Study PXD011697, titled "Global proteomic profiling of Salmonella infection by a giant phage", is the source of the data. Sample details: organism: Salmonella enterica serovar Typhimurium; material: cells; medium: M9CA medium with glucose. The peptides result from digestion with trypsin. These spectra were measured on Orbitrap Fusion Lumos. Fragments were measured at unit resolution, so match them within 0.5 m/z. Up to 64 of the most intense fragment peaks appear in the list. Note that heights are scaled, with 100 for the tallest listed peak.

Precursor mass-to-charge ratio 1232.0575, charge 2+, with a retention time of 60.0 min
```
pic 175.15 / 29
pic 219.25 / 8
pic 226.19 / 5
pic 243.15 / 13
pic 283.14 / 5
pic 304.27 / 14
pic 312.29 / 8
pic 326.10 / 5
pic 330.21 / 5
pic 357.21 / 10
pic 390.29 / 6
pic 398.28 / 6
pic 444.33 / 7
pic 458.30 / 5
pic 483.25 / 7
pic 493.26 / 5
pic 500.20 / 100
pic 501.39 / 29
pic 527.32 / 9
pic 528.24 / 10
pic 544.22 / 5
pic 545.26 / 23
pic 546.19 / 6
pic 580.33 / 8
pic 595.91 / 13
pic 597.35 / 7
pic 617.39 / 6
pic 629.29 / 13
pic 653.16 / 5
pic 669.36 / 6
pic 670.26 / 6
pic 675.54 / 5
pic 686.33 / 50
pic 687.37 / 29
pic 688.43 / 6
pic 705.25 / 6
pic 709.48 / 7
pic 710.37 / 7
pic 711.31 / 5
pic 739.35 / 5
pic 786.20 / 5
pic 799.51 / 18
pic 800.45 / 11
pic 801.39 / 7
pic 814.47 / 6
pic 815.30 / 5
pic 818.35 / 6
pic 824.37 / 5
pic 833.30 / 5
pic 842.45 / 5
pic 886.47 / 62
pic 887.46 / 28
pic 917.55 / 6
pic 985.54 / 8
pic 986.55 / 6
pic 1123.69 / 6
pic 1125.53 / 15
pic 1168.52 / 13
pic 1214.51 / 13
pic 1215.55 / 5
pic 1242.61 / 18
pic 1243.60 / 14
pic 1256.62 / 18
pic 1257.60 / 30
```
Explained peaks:
ion	m/z
y1	175.15
y2	304.27
y10(2+)	580.33
y11	1256.62
y11(2+)	629.29
b3	330.21
b4	444.33
b5	545.26
b6	705.25
b7	818.35
b3-H2O	312.29
b5-H2O	527.32
b5-NH3	528.24
b5 iso1	546.19
Leading candidate: SNQNTC(cam)INQM(ox)PC(cam)VSLGEPIER
Certainty: 90%
Next best: none close
Modified residues: carbamidomethylation on C6, oxidation on M10 and carbamidomethylation on C12
Elemental formula: C98H163N31O37S3
Calculated mass: 2462.0988 Da
Error: +0.7 ppm
Bonds covered: 9 of 20
Order not shown by the fragments: S1-Q3, N8-M10, C12-I19